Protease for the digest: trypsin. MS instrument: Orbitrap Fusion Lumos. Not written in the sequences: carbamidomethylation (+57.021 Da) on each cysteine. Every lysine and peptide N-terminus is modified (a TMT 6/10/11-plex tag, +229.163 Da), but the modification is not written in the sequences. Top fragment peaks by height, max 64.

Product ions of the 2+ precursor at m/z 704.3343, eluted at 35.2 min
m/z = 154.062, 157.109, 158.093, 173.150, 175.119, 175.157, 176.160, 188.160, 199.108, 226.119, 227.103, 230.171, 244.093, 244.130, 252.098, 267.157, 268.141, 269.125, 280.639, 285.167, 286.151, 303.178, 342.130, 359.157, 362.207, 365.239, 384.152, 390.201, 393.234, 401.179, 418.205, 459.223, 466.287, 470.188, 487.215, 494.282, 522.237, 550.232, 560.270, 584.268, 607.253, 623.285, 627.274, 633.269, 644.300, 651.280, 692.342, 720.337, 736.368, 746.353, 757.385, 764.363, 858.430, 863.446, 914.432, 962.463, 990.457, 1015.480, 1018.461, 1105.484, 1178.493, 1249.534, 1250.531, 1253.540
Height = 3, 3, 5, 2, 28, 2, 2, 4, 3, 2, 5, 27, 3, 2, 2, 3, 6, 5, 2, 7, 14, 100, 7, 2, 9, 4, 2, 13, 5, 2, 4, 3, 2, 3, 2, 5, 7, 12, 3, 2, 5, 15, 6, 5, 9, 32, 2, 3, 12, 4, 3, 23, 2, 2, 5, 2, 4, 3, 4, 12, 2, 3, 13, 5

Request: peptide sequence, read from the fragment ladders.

Given a precursor m/z of 704.3343 and a charge of 2+, the neutral mass equals 1406.654 Da.

Take water plus a proton (19.018) as the start and read the y series from the C-terminus:
y1 175.119: +156.101 = R
y2 303.178: +128.059 = Q
y3 418.205: +115.027 = D
y5 644.300: +226.095 = a gap, perhaps E + P
y6 757.385: +113.085 = L/I
y7 858.430: +101.045 = T
y8 1018.461: +160.031 = C(+57.02)
What is left from the last y ion to MH+: 389.20 = C(+57.02) with the terminal +229.16

Series: b; read from: N-terminus; start: a proton (1.007):
b1 390.201: +389.194 = C(+57.02) with the terminal +229.16
b2 550.232: +160.031 = C(+57.02)
b3 651.280: +101.048 = T
b4 764.363: +113.083 = L/I
b6 990.457: +226.094 = a gap, perhaps E + P
b7 1105.484: +115.027 = D
From the end of the b ladder to the whole peptide (MH+, less water): 284.17 = a gap, perhaps Q + R

That gives CCTL(226.094 Da)DQR; these steps do not settle the rest. Any L could be I.

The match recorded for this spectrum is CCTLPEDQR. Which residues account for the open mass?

226.094: PE, 226.095 by calculation
The peptide's calculated mass is 1406.649 Da.

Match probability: 99%
Marked peaks:
mz,ion
175.12,y1
303.18,y2
418.21,y3
644.30,y5
757.39,y6
858.43,y7
1018.46,y8
390.20,b1
550.23,b2
651.28,b3
764.36,b4
990.46,b6
1105.48,b7
157.11,y1-18
158.09,y1-17
285.17,y2-18
286.15,y2-17
401.18,y3-17
627.27,y5-17
633.27,b3-18
746.35,b4-18
362.21,a1
522.24,a2
623.29,a3
736.37,a4
962.46,a6
199.11,PE-28 internal
227.10,PE internal
244.09,DQ internal
342.13,PED internal
470.19,PEDQ internal
230.17,intact tag